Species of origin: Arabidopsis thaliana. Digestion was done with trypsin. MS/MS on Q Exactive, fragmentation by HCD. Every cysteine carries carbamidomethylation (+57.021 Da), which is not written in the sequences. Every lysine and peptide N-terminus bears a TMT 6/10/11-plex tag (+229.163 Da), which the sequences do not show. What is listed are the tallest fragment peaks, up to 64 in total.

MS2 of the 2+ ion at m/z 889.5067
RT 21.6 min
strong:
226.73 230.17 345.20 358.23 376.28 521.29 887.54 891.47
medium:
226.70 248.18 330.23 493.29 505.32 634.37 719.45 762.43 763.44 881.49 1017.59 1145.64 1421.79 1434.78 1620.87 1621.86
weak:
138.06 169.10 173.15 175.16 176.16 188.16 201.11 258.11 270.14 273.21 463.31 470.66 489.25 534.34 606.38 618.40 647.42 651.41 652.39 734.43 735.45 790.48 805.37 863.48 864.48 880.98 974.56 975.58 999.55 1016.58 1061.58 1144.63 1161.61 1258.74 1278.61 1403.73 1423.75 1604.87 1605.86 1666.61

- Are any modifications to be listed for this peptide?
  None.

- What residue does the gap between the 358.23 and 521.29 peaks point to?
  The step is 163.06; tyrosine (Y) has residue mass 163.06 and matches it.

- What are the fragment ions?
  [(376.28, "y1"), (505.32, "y2"), (618.40, "y3"), (719.45, "y4"), (790.48, "y5"), (887.54, "y6"), (1016.58, "y7"), (1144.63, "y8"), (358.23, "b1"), (521.29, "b2"), (634.37, "b3"), (762.43, "b4"), (891.47, "b5"), (999.55, "y7-NH3"), (330.23, "a1"), (493.29, "a2"), (606.38, "a3"), (734.43, "a4"), (863.48, "a5"), (880.98, "precursor-NH3++"), (169.10, "int(PA)"), (258.11, "int(QE)"), (270.14, "int(PAT)"), (230.17, "intact tag"), (881.49, "precursor-NH3++ M+1")]

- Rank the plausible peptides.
  QYIQEPATIEK (prob. 0.99)

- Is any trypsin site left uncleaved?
  There are none.